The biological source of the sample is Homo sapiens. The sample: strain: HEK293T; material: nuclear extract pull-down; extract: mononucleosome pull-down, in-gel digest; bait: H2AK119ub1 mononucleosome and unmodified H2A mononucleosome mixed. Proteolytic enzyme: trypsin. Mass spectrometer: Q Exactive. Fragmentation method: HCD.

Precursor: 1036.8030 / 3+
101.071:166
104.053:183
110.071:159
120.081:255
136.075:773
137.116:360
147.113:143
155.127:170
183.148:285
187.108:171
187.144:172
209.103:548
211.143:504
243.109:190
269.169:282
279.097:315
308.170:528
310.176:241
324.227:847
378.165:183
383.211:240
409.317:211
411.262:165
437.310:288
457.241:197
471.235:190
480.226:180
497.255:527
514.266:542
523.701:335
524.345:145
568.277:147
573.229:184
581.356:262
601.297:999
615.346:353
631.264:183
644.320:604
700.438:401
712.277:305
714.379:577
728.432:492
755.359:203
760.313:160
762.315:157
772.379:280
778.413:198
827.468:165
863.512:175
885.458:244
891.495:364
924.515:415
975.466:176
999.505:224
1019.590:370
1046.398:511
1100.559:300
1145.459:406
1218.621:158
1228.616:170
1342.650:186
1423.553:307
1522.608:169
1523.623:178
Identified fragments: imm. Q 101.071; imm. M 104.053; imm. H 110.071; imm. F 120.081; imm. Y 136.075; y1-18 137.116; y1 155.127; b2 209.103; int(NQ) 243.109; y2 269.169; int(YD) 279.097; b3 308.170; int(DVY) 378.165; y3 383.211; int(LNQT) 457.241; b4 471.235; y4-17 480.226; y4 497.255; b9(2+) 523.701; b10(2+) 573.229; b5 631.264; y5 644.320; b12(2+) 712.277; y6-17 755.359; b6 760.313; y6 772.379; y7 885.458; y8 999.505; b9 1046.398; y9 1100.559; b10 1145.459; y10 1228.616; y11 1342.650; b12 1423.553; b13 1522.608; b13 isotope 1523.623
Leading candidate: AHVYC[+57.0215]EGNDVYDVMLNQTNLQFNNNK[+8.0142]
Probability correct: 0.99
Mods: carbamidomethylation on C5 and a heavy SILAC label on K26
Theoretical neutral mass: 3107.3957 Da
Error: -2.7 ppm
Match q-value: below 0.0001
Observed mass: 3107.387 Da
Order not fixed by the main ion series: A1-H2, G7-D9, Y11-D12, M14-L15